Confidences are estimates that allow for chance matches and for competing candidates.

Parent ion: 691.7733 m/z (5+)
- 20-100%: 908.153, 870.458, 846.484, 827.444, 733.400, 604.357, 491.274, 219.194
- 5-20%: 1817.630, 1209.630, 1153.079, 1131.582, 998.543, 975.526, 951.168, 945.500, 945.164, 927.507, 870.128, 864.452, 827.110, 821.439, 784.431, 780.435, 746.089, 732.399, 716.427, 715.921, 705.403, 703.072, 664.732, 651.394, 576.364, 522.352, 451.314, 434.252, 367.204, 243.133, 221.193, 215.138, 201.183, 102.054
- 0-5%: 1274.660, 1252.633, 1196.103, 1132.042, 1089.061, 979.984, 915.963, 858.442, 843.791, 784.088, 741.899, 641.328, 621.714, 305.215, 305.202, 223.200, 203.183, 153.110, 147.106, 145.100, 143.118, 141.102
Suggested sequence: [+304.2054]-EGLEIEEDEDEK[+304.2054]K[+304.2054]AFEEAK[+304.2054] (firm)
Formula: C123[13C]28H244N34[15N]4O52
Calculated monoisotopic mass: 3453.8438 Da
Precursor error: -3.9 ppm
Explained intensity: 73%
Neutral mass: 3453.830 Da
Identified fragments: 102.054 -> immonium E | 215.138 -> int(LE-CO) | 243.133 -> int(LE) | 305.215 -> cleaved tag | 434.252 -> b1+ | 451.314 -> y1+ | 491.274 -> b2+ | 522.352 -> y2+ | 576.364 -> a3+ | 604.357 -> b3+ | 621.714 -> y8+++ | 651.394 -> y3+ | 664.732 -> y9+++ | 703.072 -> y10+++ | 705.403 -> a4+ | 715.921 -> y7++ | 716.427 -> y7++ isotope | 733.400 -> b4+ | 746.089 -> y11+++ | 780.435 -> y4+ | 784.431 -> y12+++ | 827.444 -> y13+++ | 846.484 -> b5+ | 864.452 -> p++++ | 870.458 -> y14+++ | 908.153 -> y15+++ | 927.507 -> y5+ | 951.168 -> y16+++ | 975.526 -> b6+ | 998.543 -> y6+

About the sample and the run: The sample analysed here came from Phaeodactylum tricornutum. Experimental condition: material: cells; fraction: fraction 1. MS instrument: LTQ Orbitrap Velos.